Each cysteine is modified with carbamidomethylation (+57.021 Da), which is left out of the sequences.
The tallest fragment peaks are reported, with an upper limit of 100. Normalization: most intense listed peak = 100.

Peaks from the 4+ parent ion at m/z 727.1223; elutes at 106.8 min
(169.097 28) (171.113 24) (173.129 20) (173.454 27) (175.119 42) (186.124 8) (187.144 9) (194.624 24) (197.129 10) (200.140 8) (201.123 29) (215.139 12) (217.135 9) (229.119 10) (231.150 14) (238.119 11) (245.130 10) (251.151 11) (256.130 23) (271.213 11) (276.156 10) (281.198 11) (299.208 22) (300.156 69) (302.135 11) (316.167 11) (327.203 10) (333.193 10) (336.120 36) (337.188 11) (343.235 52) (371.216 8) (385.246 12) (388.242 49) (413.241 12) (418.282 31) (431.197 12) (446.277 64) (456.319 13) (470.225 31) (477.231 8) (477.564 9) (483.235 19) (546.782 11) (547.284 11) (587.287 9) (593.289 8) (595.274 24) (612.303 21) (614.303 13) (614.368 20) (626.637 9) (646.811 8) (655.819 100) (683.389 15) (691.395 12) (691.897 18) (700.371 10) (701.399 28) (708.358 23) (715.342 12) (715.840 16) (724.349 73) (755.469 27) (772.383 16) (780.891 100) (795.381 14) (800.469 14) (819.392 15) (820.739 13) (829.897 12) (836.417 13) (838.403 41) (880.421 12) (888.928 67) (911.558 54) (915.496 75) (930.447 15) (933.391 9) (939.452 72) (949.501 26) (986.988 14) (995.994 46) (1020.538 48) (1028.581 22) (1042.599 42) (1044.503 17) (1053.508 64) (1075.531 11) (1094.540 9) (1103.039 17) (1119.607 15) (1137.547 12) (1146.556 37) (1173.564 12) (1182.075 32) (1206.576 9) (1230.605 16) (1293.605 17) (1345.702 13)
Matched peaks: b2-NH3+ at 169.097 | y1+ at 175.119 | b2+ at 186.124 | internal-LT-CO at 187.144 | y3++ at 194.624 | internal-LT-H2O at 197.129 | internal-DL-CO at 201.123 | internal-LT at 215.139 | internal-FP-CO at 217.135 | internal-DL at 229.119 | internal-PAS-H2O at 238.119 | internal-FP at 245.130 | internal-LH at 251.151 | internal-PAS at 256.130 | a3+ at 271.213 | b3-H2O+ at 281.198 | b3+ at 299.208 | internal-SVD at 302.135 | y5++ at 316.167 | y3-NH3+ at 371.216 | y3+ at 388.242 | a4+ at 418.282 | b4+ at 446.277 | internal-PASVD at 470.225 | y12+++ at 483.235 | y9++ at 546.782 | y9++ isotope at 547.284 | y10++ at 612.303 | y5-NH3+ at 614.303 | b6+ at 614.368 | y16+++ at 626.637 | y11-H2O++ at 646.811 | y11++ at 655.819 | b7-H2O+ at 683.389 | b7+ at 701.399 | y12-H2O++ at 715.342 | y12-NH3++ at 715.840 | y12++ at 724.349 | y13-NH3++ at 772.383 | y13++ at 780.891 | b8+ at 800.469 | y22+++ at 820.739 | y14-NH3++ at 829.897 | y14++ at 838.403 | y15-NH3++ at 880.421 | y15++ at 888.928 | b9+ at 915.496 | y16-H2O++ at 930.447 | y16++ at 939.452 | y17-H2O++ at 986.988 | y17++ at 995.994 | b10+ at 1028.581 | y18-H2O++ at 1044.503 | y18++ at 1053.508 | y9-NH3+ at 1075.531 | y19++ at 1103.039 | y20-H2O++ at 1137.547 | y20++ at 1146.556 | y21-NH3++ at 1173.564 | y21++ at 1182.075 | y10-NH3+ at 1206.576 | y22++ at 1230.605 | y11-NH3+ at 1293.605 | b13+ at 1345.702
Assignment: KGIFPASVDLTTDLHSMGQYIQDGRR
Match probability: 99%
Modified residues: none; Monoisotopic mass: 2904.4552 Da; Mass error: +1.7 ppm; Bond coverage: 19 of 25; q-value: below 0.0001; From protein: Glucose-6-phosphate isomerase (pgi, Q8RHH5); Protein positions: 295-320; Organism: Fusobacterium nucleatum; Measured neutral mass: 2904.460 Da
Probable co-eluting peptide: IGEIMGVAVEIPVK/2 at m/z 727.92, with b2+ at 171.113 | b3+ at 300.156 | y3+ at 343.235 | b4+ at 413.241 | y4+ at 456.319 | b7+ at 700.371 | y7+ at 755.469 | y9+ at 911.558 | y10+ at 1042.599

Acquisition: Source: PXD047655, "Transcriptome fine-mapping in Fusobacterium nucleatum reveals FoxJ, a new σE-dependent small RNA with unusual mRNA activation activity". organism=Fusobacterium nucleatum subsp. nucleatum ATCC 23726. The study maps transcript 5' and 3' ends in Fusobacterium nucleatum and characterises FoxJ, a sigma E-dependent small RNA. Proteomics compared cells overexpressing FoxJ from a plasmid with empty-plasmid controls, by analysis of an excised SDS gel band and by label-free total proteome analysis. The digestion used trypsin. Recorded with HCD fragmentation (instrument: Orbitrap Fusion).